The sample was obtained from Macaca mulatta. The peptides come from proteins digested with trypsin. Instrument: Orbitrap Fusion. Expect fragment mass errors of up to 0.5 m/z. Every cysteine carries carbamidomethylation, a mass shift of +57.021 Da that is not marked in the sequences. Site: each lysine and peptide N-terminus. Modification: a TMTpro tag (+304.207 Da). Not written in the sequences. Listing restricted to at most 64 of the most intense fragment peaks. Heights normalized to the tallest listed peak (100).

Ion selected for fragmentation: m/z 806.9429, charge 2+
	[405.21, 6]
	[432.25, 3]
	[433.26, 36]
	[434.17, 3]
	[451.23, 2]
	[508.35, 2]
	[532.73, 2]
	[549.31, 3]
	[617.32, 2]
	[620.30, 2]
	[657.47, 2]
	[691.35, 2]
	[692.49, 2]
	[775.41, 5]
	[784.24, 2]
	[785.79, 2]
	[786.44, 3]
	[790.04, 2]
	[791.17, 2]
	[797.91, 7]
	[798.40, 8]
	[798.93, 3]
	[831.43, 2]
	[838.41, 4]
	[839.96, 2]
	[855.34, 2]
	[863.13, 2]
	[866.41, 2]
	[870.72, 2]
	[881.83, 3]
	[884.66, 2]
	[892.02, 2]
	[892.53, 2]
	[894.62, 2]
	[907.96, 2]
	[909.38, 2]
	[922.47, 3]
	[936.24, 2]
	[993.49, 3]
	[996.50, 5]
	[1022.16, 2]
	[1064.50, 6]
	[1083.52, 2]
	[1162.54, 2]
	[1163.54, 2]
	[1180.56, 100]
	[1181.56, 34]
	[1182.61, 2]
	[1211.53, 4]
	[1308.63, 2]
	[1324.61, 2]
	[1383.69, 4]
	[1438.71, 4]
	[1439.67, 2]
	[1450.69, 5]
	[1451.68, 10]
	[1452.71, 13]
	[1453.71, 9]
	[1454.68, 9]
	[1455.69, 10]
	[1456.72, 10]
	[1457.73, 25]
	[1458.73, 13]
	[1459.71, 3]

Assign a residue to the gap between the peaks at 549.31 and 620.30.
The separation is 70.99, consistent with alanine (A) at residue mass 71.04.

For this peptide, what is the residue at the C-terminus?
Residue: arginine (R).

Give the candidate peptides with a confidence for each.
* QPSSAFAAFLNR (99%)

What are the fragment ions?
405.21 a1, 433.26 b1, 434.17 b1 M+1, 549.31 y4, 617.32 b3, 620.30 y5, 691.35 y6, 775.41 b5, 797.91 precursor-H2O^2+, 838.41 y7, 909.38 y8, 922.47 b6, 993.49 b7, 996.50 y9, 1064.50 b8, 1162.54 y11-H2O, 1163.54 y11-NH3, 1180.56 y11, 1181.56 y11 M+1, 1211.53 b9, 1324.61 b10, 1438.71 b11, 1439.67 b11 M+1

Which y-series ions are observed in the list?
y4, y5, y6, y7, y8, y9 and y11.